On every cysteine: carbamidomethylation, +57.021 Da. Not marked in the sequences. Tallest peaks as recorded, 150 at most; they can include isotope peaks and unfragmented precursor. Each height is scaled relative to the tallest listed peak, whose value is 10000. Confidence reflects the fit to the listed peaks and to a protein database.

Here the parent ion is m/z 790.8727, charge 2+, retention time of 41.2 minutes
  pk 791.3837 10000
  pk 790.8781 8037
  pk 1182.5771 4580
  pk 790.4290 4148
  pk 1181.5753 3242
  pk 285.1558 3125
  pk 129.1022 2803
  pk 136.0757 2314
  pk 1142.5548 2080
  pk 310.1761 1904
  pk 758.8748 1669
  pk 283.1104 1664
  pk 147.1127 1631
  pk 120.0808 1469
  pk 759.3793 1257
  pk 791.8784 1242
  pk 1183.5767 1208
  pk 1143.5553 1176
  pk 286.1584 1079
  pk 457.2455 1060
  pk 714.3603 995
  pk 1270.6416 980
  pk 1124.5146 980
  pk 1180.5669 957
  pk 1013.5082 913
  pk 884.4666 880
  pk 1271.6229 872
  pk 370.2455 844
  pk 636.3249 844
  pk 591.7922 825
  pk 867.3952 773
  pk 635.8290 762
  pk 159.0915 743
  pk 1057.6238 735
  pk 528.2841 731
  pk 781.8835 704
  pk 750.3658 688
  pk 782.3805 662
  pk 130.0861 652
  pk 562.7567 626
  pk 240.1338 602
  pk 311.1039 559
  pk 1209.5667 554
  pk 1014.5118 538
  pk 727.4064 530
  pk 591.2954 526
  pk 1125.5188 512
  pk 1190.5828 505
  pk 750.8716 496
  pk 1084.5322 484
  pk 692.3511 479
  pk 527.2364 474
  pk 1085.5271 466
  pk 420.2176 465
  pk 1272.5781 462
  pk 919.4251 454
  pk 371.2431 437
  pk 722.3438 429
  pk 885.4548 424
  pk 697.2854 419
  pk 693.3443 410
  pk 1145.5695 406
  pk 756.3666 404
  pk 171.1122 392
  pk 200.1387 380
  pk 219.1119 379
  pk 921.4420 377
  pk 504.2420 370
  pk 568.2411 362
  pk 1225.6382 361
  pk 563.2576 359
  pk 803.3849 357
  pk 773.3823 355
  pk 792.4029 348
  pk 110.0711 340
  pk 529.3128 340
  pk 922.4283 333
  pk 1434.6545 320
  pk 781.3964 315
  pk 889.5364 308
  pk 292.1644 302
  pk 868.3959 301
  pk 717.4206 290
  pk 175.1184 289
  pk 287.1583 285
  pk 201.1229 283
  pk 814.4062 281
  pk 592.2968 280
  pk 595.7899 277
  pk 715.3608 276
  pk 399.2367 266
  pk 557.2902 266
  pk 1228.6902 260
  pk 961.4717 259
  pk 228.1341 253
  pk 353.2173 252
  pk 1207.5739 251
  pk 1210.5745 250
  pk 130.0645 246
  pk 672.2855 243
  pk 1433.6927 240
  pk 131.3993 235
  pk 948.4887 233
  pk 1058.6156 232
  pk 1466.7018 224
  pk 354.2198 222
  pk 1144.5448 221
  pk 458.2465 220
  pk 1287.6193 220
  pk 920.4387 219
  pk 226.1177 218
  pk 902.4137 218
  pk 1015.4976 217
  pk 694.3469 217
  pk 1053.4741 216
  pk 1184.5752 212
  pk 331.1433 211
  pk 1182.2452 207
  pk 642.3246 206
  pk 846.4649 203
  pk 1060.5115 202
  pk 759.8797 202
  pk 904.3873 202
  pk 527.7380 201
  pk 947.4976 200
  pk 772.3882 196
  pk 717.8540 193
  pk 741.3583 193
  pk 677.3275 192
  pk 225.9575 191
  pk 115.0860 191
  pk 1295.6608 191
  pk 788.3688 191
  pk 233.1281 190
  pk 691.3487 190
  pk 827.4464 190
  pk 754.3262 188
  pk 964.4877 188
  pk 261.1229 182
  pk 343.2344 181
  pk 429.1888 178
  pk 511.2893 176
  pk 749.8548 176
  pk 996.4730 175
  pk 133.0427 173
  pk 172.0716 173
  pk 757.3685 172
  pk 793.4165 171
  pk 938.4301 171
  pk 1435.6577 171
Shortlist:
#1 M(ox)YKEEGIWAFYK (99%)
Measured neutral mass: 1579.731 Da; Order not shown by the fragments: none
Peak assignments:
immonium F 120.0808
y1-H2O 129.1022
y1-NH3 130.0861
immonium Y 136.0757
y1 147.1127
immonium W 159.0915
a2 283.1104
y2-H2O 292.1644
y2 310.1761
b2 311.1039
y3 457.2455
y3+i 458.2465
b4-CH4SO 504.2420
b8^2 527.2364
b8^2+i 527.7380
y4 528.2841
b9^2 562.7567
b9^2+i 563.2576
b4 568.2411
y10^2 635.8290
y10^2+i 636.3249
b5 697.2854
y5 714.3603
y5+i 715.3608
p-CH4SO^2 758.8748
p-CH4SO^2+i 759.3793
p-CH4SO^2+2i 759.8797
p-H2O^2 781.8835
p-H2O^2+i 782.3805
p^2 790.8781
p^2+i 791.3837
p^2+2i 791.8784
y6 827.4464
b7 867.3952
b7+i 868.3959
y7 884.4666
y8-NH3 996.4730
y8 1013.5082
y8+i 1014.5118
b8 1053.4741
b9-CH4SO 1060.5115
b9 1124.5146
b9+i 1125.5188
y9 1142.5548
y9+i 1143.5553
b10-CH4SO 1207.5739
y10 1270.6416
y11 1433.6927
b11 1434.6545
b11+i 1435.6577

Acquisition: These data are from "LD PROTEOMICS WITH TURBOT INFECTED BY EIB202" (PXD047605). Sample origin: Scophthalmus maximus. Conditions of this sample: material: liver lipid droplets; time: 48 hours post-injection; treatment: PBS injection (control). Digestion was done with trypsin. Instrument = Q Exactive HF; fragmentation = HCD.